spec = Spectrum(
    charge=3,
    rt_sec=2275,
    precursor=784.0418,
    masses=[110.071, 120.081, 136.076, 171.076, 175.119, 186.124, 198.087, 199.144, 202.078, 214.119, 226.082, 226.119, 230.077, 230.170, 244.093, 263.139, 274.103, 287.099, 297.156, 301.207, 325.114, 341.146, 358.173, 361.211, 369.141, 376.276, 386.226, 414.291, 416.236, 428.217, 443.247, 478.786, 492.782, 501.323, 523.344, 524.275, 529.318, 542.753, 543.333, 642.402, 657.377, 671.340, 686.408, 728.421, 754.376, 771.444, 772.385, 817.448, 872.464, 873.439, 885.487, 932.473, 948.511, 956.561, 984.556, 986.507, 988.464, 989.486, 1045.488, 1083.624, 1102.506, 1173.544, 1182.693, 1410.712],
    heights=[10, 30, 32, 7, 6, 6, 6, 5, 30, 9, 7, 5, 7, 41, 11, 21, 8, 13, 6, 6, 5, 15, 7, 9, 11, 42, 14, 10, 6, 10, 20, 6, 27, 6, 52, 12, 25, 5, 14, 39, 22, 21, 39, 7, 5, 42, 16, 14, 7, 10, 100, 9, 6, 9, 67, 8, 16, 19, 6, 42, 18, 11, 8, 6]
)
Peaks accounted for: 523.344 = y2, 376.276 = y1, 230.170 = cleaved tag, 686.408 = y3, 136.076 = Y immonium, 120.081 = F immonium, 671.340 = b3, 1102.506 = b8, 988.464 = b6, 772.385 = b4, 817.448 = y4, 524.275 = b2, 1173.544 = b9, 873.439 = b5, 932.473 = y5, 361.211 = b1, 274.103 = TN[+0.9840]G internal, 230.077 = N[+0.9840]GG internal, 1045.488 = b7, 754.376 = b4-H2O
Match: [+229.1629]-MYFTTN[+0.9840]GGASTGN[+0.9840]MYFK[+229.1629]
Estimated probability: 0.99
Mods: a TMT 6/10/11-plex tag on the N-terminus, deamidation on N6, deamidation on N13 and a TMT 6/10/11-plex tag on K17
Elemental formula: C100[13C]8H158N20[15N]2O32S2
Bonds covered: 14 of 16
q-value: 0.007
From protein: T9SS type A sorting domain-containing protein (EU348_08870, A0A411DLN1)
Residues: 312-328
Residues the ladder does not order: S10-G12

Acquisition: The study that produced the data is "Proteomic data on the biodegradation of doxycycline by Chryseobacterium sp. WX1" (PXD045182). Species sampled: Chryseobacterium sp. P567. Conditions of this sample: strain: WX1; material: cells; time: 24 h; medium: doxycycline degradation medium. enzyme=trypsin. For these measurements the instrument was Orbitrap Exploris 480 and fragmentation was done by HCD.